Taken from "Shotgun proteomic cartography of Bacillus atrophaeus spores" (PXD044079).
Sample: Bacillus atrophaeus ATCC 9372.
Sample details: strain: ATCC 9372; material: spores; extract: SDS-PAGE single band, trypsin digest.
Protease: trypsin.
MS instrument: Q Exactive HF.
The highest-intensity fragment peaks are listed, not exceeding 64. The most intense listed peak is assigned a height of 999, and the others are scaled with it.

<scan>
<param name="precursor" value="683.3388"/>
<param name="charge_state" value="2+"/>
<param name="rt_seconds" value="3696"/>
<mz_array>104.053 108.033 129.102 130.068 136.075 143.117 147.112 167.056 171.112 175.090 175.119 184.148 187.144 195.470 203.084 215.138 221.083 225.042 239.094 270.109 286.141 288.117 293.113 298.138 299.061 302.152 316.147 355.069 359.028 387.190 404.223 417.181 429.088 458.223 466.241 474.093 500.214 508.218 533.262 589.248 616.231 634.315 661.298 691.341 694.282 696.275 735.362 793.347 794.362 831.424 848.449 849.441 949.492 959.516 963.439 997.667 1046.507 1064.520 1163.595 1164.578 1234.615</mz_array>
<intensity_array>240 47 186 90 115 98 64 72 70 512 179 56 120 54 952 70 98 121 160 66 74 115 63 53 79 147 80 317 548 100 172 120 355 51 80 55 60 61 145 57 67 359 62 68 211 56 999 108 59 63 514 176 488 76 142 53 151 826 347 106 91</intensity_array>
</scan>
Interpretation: MAVDTLTTETQR
Match probability: 0.99
Chemical formula: C55H96N16O22S; Monoisotopic mass: 1364.6606 Da; Error: +1.8 ppm; Explained intensity: 64%; Bonds covered: 10 of 11; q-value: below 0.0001; Source protein: RNA polymerase sigma factor SigB (BATR1942_21105, A0ABM5M4L9); Observed mass: 1364.663 Da; Order not shown by the fragments: T10-Q11
Peak identities: [(735.36, "y6"), (203.08, "b2"), (1064.52, "y9"), (848.45, "y7"), (175.09, "a2"), (949.49, "y8"), (634.32, "y5"), (1163.60, "y10"), (104.05, "imm M"), (175.12, "y1"), (404.22, "y3"), (1046.51, "y9-H2O"), (302.15, "b3"), (533.26, "y4"), (417.18, "b4"), (187.14, "int TL-CO"), (387.19, "int AVDT"), (143.12, "int AV-CO"), (1234.62, "y11"), (316.15, "int VDT"), (466.24, "y8-H2O++"), (286.14, "int AVD"), (171.11, "int AV"), (215.14, "int TL"), (831.42, "y7-NH3"), (500.21, "b5-H2O"), (298.14, "int VDT-H2O")]